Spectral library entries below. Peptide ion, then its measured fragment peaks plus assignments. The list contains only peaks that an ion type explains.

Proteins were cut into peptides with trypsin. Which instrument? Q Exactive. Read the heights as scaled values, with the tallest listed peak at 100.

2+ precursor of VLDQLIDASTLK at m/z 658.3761
129.102 17 y1-H2O
147.113 14 y1
185.165 100 a2
201.123 38 internal LD-CO
213.160 48 b2
229.119 15 internal LD
244.094 20 internal DQ
357.177 19 internal LDQ
519.314 14 y5
634.337 17 y6
747.423 49 y7
860.499 39 y8
988.573 15 y9
1103.593 47 y10
Confidence in the match: 98%

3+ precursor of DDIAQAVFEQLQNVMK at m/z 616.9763
171.113 12 internal AV
172.109 6 internal AQ-CO
200.103 100 internal AQ
203.066 47 a2
214.119 12 internal NV
231.062 74 b2
240.098 14 internal EQ-H2O
242.149 32 internal QL
243.109 10 internal QN
249.125 12 internal FE-CO
258.109 26 internal EQ
260.144 10 y2-H2O
271.141 76 internal AQA
277.119 62 internal FE
278.154 65 y2
299.172 29 internal QAV
313.188 16 internal IAQ
316.152 35 a3
342.179 30 internal QNV
344.146 93 b3
356.192 32 internal LQN
370.211 14 internal QLQ
377.219 15 y3
384.227 11 internal IAQA
405.177 38 internal FEQ
415.184 48 b4
491.268 67 y4
543.241 13 b5
602.299 47 y5-NH3
614.277 70 b6
619.325 67 y5
713.346 17 b7
732.403 91 y6
843.437 34 y7-NH3
860.471 58 y7
989.508 44 y8
1119.559 12 y9-NH3
1136.591 58 y9
Confidence in the match: 99%

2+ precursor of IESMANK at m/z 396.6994
60.045 4 imm. S
84.045 7 imm. E-H2O
84.081 24 imm. K-NH3
86.097 100 imm. L/I
87.056 12 imm. N
102.055 3 imm. E
129.102 26 y1-H2O
130.086 3 y1-NH3
147.112 10 y1
215.138 27 a2
243.134 9 b2
261.154 4 y2
332.193 4 y3
463.234 2 y4
550.263 18 y5
679.309 17 y6
Confidence in the match: 99%

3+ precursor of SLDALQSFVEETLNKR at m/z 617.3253
173.129 100 a2
175.119 7 y1
187.071 5 internal DA
198.087 3 internal QS-H2O
201.123 23 b2
207.113 3 internal SF-CO
216.098 3 internal QS
229.118 6 internal LD
235.106 4 internal SF
242.150 4 internal LQ
300.155 6 internal LDA
303.215 4 y2
316.150 17 b3
387.192 4 b4
417.254 4 y3
611.824 5 y10 2+
631.390 13 y5
667.351 6 y11-NH3 2+
760.432 14 y6
825.424 11 y14 2+
889.469 22 y7
988.542 22 y8
1135.605 10 y9
1136.609 12 y9 isotope
1222.640 25 y10
1350.695 7 y11
Confidence in the match: 99%